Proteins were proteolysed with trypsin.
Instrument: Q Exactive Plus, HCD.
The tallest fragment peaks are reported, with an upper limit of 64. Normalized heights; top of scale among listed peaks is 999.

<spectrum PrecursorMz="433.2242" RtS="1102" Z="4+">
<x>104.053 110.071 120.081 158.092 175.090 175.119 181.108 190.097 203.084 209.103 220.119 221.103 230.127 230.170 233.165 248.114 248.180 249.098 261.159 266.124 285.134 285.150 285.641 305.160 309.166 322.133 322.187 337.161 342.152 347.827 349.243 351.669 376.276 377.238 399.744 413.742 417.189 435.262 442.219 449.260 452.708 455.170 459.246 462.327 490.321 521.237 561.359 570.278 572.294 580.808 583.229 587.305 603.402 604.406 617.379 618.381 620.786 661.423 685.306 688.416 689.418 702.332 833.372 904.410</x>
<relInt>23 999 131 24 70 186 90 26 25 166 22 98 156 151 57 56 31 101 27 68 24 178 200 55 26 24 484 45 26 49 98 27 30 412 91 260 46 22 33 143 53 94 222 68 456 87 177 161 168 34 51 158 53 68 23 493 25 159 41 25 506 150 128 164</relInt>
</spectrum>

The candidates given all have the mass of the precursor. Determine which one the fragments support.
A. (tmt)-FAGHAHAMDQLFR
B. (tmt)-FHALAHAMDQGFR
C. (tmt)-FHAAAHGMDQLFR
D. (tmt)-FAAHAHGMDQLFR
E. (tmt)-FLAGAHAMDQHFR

Answer: E
Tally of matched b and y ions: 3 for A, 3 for B, 3 for C, 3 for D and 22 for E.

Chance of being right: 99%
Explained peaks: imm(M) at 104.053, imm(H) at 110.071, imm(F) at 120.081, y1-NH3 at 158.092, AM-CO internal at 175.090, y1 at 175.119, AH-CO internal at 181.108, AM internal at 203.084, AH internal at 209.103, y3^2 at 230.127, cleaved tag at 230.170, QH internal at 266.124, HF internal at 285.134, y4-NH3^2 at 285.641, y2-NH3 at 305.160, y2 at 322.187, AGAH internal at 337.161, y8^3 at 347.827, a1 at 349.243, y5^2 at 351.669, b1 at 377.238, b6^2 at 413.742, y6^2 at 417.189, y3-NH3 at 442.219, b7^2 at 449.260, y7^2 at 452.708, HAMD internal at 455.170, y3 at 459.246, a2 at 462.327, b2 at 490.321, y8^2 at 521.237, b3 at 561.359, y4-NH3 at 570.278, b9^2 at 572.294, y4 at 587.305, b4 at 618.381, y11^2 at 620.786, a5 at 661.423, y5-NH3 at 685.306, b5 at 689.418, y5 at 702.332, y6 at 833.372, y7 at 904.410